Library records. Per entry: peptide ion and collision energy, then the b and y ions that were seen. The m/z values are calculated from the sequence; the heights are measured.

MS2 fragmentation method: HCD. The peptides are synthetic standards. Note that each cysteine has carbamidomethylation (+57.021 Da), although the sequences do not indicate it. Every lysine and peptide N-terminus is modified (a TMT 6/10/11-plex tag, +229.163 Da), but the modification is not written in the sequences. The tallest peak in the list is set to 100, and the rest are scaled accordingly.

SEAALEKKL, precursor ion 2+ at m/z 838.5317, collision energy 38
317.202	46	b1
446.245	96	b2
489.360	47	y2
517.282	63	b3
544.876	24	y5²⁺
588.319	86	b4
615.913	40	y7²⁺
680.434	24	y8²⁺
701.403	32	b5
772.984	100	b8²⁺
830.446	68	b6
846.618	88	y3
975.660	60	y4
1088.744	37	y5
1159.781	43	y6
1187.704	42	b7
1230.819	41	y7
1359.861	44	y8

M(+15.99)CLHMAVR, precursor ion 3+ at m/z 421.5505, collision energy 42
175.119	73	y1
274.187	10	y2
307.166	20	y5²⁺
345.224	49	y3
377.206	18	b1
476.265	100	y4
537.236	16	b2
613.324	25	y5
650.320	4	b3
726.408	2	y6
886.439	2	y7

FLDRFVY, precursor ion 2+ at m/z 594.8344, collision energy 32
182.081	16	y1
281.150	5	y2
377.239	17	b1
381.229	37	b4²⁺
454.763	21	b5²⁺
504.297	50	b6²⁺
584.319	91	y4
605.350	100	b3
699.346	9	y5
812.430	29	y6

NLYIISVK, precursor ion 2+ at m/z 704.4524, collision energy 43
344.213	100	b1
376.276	53	y1
457.297	74	b2
475.344	23	y2
562.376	47	y3
620.361	90	b3
675.460	30	y4
733.445	42	b4
788.544	15	y5
846.529	15	b5
933.561	7	b6
951.608	7	y6
1064.692	3	y7

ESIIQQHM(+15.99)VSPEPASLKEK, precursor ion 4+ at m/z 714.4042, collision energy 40
359.213	17	b1
376.276	36	y1
431.792	5	y3²⁺
446.245	25	b2
488.334	4	y4²⁺
505.318	16	y2
531.850	10	y5²⁺
533.298	27	b7²⁺
559.329	66	b3
567.368	3	y6²⁺
597.343	3	y12³⁺
606.816	11	b8²⁺
615.895	100	y7²⁺
656.350	3	b9²⁺
672.413	63	b4
680.416	7	y8²⁺
728.942	55	y9²⁺
772.458	35	y10²⁺
800.472	59	b5
821.993	7	y11²⁺
862.576	10	y3
928.530	61	b6
975.660	4	y4
1062.692	9	y5
1065.589	3	b7
1133.729	5	y6
1230.782	23	y7
1359.825	3	y8
1456.878	6	y9
1543.910	2	y10

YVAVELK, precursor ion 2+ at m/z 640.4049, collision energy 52
376.276	22	y1
393.234	100	b1
489.360	10	y2
492.302	49	b2
563.339	40	b3
618.402	4	y3
662.407	7	b4
717.471	2	y4
788.508	1	y5
791.450	3	b5